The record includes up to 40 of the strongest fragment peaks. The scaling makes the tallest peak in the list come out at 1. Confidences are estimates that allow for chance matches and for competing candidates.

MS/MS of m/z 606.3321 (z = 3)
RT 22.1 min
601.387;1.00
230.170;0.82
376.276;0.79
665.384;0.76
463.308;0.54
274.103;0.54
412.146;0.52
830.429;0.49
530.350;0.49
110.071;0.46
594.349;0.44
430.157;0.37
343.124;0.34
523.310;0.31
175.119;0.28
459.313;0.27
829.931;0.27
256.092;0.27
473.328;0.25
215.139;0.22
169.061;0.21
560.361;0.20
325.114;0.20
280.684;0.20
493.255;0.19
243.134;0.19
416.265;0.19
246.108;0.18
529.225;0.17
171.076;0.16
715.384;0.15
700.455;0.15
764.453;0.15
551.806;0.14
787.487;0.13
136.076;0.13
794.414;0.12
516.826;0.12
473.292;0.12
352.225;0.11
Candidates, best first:
1. (+229.16)-AVGEEQRSEEPK(+229.16) | 0.90
Elemental formula: C71[13C]8H131N19[15N]2O27 | Monoisotopic mass: 1815.9732 Da | Error: +0.7 ppm | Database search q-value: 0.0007 | Source protein: A-kinase anchor protein 12 (Akap12, Q9WTQ5) | Organism: Mus musculus | Residues the ladder does not order: A1-E5, Q6-E10
Peak identities:
tag ion	230.17
y(1)	376.28
y(2)	473.33
y(7)^2+	551.81
b(5)	715.38

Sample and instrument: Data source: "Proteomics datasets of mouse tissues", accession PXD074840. Source organism: Mus musculus. Sample conditions: strain: C57BL/6N; sex: male and female mixed in TMT set. Digest: trypsin. Note that the data were acquired on Orbitrap Exploris 240 with HCD fragmentation.